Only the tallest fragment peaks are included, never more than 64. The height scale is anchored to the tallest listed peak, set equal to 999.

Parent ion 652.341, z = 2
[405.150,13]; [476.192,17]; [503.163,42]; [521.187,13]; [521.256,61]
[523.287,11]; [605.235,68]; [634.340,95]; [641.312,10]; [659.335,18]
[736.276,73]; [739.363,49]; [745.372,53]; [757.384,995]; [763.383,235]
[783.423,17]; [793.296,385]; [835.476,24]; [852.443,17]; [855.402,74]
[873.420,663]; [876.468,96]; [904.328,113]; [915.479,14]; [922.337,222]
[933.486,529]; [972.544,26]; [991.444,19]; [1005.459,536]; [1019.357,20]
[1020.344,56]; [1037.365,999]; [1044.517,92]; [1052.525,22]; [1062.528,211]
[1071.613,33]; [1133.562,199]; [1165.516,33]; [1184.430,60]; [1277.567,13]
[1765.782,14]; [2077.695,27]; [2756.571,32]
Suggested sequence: GLAEGLEISAESK (99%)
Modifications: none
Calculated monoisotopic mass: 1302.6667 Da
Bond coverage: 7 of 12
Measured neutral mass: 1302.667 Da
Stretches of unproven order: G1-L2, S9-K13
Peak identities:
- y9, 933.486
- y7, 763.383
- y10, 1062.528
- y11, 1133.562
- y8, 876.468
- y6, 634.340
- y10-H2O, 1044.517
- y5, 521.256
- y7-H2O, 745.372
- b11-H2O, 1052.525
- b9-H2O, 852.443
- b8, 783.423
- y9-H2O, 915.479
- b6-H2O, 523.287

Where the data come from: The sample was obtained from Clostridioides difficile 630. The study compares the proteomes of Peptoclostridium difficile vegetative cells and spores. 15N-labelled vegetative cells are mixed with unlabelled spores for relative quantification of proteins shared or specific to each cell form. Conditions of this sample: strain: 630; method: 15N metabolic labelling; ZIC-HILIC fractionation; nanoLC FT-ICR MS/MS. Enzyme: trypsin.